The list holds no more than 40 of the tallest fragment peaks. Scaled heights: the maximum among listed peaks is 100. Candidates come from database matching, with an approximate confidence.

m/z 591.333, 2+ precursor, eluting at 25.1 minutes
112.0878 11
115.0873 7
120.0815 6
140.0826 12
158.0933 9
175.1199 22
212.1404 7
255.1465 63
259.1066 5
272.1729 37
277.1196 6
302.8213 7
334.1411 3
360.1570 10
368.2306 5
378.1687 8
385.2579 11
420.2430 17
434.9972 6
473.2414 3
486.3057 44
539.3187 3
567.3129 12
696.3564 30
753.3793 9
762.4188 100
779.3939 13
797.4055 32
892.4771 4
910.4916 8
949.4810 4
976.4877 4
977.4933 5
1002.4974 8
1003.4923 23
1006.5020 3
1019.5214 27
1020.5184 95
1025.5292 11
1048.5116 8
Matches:
1. [TMTpro]-DFETLPR | secure
Modifications: a TMTpro tag on the N-terminus
Chemical formula: C47[13C]7H85N11[15N]2O16
Monoisotopic mass: 1180.6413 Da
Explained intensity: 66%
Protein: von Willebrand factor (Vwf, Q8CIZ8)
Species: Mus musculus
Measured neutral mass: 1180.651 Da
Peak assignments:
imm(R-NH3)	112.0878
imm(F)	120.0815
y1-NH3	158.0933
y1	175.1199
y2-NH3	255.1465
int. FE-H2O	259.1066
y2	272.1729
int. FE	277.1196
int. FET-H2O	360.1570
y3-NH3	368.2306
int. FET	378.1687
y3	385.2579
b1	420.2430
y4	486.3057
a2	539.3187
b2	567.3129
b3	696.3564
y6	762.4188
b4-H2O	779.3939
b4	797.4055
b5-H2O	892.4771
b5	910.4916

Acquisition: The sample comes from Mus musculus. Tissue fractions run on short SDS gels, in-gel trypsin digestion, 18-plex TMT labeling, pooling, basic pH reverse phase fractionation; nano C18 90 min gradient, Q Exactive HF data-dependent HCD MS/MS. Sample details: run type: fraction series; material: white adipose tissue; fraction: basic pH reverse phase fraction 19. Peptides were produced with trypsin as the protease. Setup: Q Exactive HF, HCD.